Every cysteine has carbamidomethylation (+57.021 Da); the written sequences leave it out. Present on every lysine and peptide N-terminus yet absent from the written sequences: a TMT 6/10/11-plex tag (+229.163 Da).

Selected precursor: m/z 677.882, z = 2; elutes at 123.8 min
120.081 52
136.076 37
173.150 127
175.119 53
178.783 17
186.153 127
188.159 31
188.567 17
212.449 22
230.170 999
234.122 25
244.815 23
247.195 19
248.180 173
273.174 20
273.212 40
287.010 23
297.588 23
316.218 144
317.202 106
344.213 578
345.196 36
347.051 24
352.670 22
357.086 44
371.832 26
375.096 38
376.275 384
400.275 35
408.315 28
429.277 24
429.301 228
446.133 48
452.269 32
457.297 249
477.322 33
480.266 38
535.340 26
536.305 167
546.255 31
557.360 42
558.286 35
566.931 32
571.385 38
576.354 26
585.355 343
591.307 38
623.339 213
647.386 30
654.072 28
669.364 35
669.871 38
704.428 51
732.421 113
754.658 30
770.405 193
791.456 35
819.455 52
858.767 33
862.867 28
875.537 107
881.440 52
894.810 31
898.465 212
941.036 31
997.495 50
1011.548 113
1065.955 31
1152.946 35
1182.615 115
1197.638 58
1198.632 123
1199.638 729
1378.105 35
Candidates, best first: {"NIQFSCK": 0.99}
PTMs: only the fixed ones; Calculated monoisotopic mass: 1353.7481 Da; Protein match: ADP-ribosyl cyclase/cyclic ADP-ribose hydrolase 1 (CD38, P28907); Residues: 270-276; Neutral mass: 1353.749 Da; Order taken from the database: none
Assignments:
376.275 → y1
536.305 → y2
623.339 → y3
770.405 → y4
898.465 → y5
1011.548 → y6
344.213 → b1
457.297 → b2
585.355 → b3
732.421 → b4
819.455 → b5
881.440 → y5-NH3
316.218 → a1
429.301 → a2
557.360 → a3
704.428 → a4
791.456 → a5
669.364 → p-NH3^2
120.081 → immonium F
230.170 → tag ion
669.871 → p-NH3^2 M+1

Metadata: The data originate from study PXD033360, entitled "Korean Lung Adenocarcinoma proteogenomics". The specimen is from Homo sapiens. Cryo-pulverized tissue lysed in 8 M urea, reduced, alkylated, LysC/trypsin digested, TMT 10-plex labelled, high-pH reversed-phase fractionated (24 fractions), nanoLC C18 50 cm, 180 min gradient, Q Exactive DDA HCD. Recorded for this sample: material: lung tissue; clinical group: never-smoker lung adenocarcinoma without EGFR or ALK alteration; extract: tryptic peptides, high-pH reversed-phase fraction, global proteome; fraction: 15. The digest was prepared with trypsin. MS2 spectra: HCD, acquired on Q Exactive.